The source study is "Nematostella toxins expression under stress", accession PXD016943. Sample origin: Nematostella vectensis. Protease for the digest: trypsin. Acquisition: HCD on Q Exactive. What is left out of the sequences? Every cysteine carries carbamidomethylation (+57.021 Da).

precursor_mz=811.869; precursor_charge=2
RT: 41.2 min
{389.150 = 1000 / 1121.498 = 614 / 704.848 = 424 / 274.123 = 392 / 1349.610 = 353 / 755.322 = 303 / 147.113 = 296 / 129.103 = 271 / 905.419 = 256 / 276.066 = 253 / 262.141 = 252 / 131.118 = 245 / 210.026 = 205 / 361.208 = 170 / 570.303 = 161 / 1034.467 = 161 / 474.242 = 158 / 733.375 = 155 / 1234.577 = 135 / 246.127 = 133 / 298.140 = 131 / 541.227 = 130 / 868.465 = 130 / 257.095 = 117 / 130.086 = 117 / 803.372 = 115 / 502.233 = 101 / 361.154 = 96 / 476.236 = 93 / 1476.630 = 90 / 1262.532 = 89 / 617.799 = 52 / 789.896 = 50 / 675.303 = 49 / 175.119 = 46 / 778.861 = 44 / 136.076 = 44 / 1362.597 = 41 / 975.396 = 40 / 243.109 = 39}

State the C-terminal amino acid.
The residue is lysine (K).

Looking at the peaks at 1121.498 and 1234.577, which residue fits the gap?
The match is leucine or isoleucine (L/I): gap 113.079, residue mass 113.084.

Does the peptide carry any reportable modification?
No, there is none to report.

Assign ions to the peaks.
y1-H2O (129.10) | y1-NH3 (130.09) | y1 (147.11) | a2 (246.13) | y2 (262.14) | b2 (274.12) | CD internal (276.07) | a3 (361.15) | y3 (361.21) | b3 (389.15) | a4 (474.24) | y4 (476.24) | b4 (502.23) | y11++ (617.80) | y12++ (675.30) | y6 (733.38) | y13++ (755.32) | y8 (905.42) | y9 (1034.47) | y10 (1121.50) | y11 (1234.58) | b11 (1262.53) | y12 (1349.61) | b13 (1476.63)

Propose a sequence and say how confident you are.
ICDISEGDKEDVDK, 0.99